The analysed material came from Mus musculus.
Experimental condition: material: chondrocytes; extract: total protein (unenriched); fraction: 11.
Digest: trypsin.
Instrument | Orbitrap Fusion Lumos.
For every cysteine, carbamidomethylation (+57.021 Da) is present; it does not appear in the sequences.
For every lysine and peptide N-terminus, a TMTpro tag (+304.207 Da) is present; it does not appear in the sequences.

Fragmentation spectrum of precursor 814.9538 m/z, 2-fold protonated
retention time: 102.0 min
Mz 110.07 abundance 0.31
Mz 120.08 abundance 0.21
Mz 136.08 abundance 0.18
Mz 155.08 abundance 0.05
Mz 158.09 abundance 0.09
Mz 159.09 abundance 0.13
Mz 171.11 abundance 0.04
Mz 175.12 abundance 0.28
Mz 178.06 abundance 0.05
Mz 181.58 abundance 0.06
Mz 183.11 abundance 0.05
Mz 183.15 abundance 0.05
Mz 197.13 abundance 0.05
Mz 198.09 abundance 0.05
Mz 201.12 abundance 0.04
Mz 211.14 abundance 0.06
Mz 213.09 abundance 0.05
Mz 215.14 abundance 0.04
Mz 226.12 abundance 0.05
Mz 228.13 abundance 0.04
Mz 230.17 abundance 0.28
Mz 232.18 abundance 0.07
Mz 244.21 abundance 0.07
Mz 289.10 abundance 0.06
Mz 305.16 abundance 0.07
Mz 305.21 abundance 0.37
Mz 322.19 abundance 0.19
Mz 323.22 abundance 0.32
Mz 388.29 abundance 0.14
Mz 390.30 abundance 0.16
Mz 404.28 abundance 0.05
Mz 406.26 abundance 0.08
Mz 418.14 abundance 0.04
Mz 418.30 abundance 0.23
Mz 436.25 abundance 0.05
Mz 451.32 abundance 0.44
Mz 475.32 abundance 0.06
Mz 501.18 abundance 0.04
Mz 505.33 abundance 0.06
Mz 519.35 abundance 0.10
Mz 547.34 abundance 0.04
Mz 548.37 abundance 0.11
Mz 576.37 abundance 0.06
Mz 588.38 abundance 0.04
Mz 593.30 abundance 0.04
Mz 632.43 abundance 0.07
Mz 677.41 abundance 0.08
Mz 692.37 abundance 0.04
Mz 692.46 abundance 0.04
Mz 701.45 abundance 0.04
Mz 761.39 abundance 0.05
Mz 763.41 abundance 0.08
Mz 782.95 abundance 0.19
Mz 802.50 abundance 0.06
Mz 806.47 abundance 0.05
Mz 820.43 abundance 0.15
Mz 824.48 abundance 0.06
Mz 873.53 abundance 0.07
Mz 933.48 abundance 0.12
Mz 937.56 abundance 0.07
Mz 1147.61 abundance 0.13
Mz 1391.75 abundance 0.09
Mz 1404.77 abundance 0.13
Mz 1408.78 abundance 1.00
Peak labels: 175.12 is y1; 322.19 is y2; 593.30 is y5; 692.37 is y6; 763.41 is y7; 418.30 is b1; 519.35 is b2; 632.43 is b3; 158.09 is y1-NH3; 305.16 is y2-NH3; 933.48 is y9-CH4SO; 1147.61 is y11-CH4SO; 701.45 is b4-H2O; 802.50 is b5-CH4SO; 873.53 is b6-CH4SO; 390.30 is a1; 782.95 is parent-CH4SO++; 120.08 is imm. F; 305.21 is cleaved tag
Likeliest peptide: LTLSM[+15.9949]AVAAEFR - 99%
PTMs: oxidation on M5
Molecular formula: C66[13C]7H122N16[15N]2O21S
Calculated mass: 1627.8928 Da
Intensity explained: 33%
Protein: Transcriptional regulator protein Pur-beta (Purb, O35295)
Location: 85-96